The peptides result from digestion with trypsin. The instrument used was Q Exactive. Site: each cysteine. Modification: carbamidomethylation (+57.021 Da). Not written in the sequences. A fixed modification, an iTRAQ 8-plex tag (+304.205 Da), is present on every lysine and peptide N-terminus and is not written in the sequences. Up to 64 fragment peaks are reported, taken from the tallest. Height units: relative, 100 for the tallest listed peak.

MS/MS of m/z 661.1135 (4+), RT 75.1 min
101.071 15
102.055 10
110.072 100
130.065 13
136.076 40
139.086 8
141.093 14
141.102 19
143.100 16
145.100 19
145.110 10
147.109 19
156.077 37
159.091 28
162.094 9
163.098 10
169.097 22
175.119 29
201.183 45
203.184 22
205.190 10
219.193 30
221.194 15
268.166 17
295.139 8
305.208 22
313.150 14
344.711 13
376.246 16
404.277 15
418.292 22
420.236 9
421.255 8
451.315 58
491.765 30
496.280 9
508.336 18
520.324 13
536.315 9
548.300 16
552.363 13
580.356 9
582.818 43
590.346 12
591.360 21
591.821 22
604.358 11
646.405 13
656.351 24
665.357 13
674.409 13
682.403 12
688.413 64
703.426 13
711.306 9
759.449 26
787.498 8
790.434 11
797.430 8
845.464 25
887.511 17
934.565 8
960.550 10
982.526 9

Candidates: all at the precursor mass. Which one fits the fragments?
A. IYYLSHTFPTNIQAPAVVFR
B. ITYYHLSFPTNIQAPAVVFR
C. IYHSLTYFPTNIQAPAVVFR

Option: B; peptide: ITYYHLSFPTNIQAPAVVFR.

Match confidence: 99%
Matched peaks: y(1) (175.119), y(3) (421.255), y(4) (520.324), y(5) (591.360), y(6) (688.413), y(6)(2+) (344.711), y(7) (759.449), y(8) (887.511), b(1) (418.292), b(3) (682.403), b(4) (845.464), b(5) (982.526), b(5)(2+) (491.765), b(6)(2+) (548.300), b(7)(2+) (591.821), b(8)(2+) (665.357), b(7)-18(2+) (582.818), b(8)-18(2+) (656.351), internal AP-28 (141.102), internal AP (169.097), internal PAV (268.166), internal PTN-18 (295.139), internal PTN (313.150), imm. Q (101.071), imm. H (110.072), imm. Y (136.076)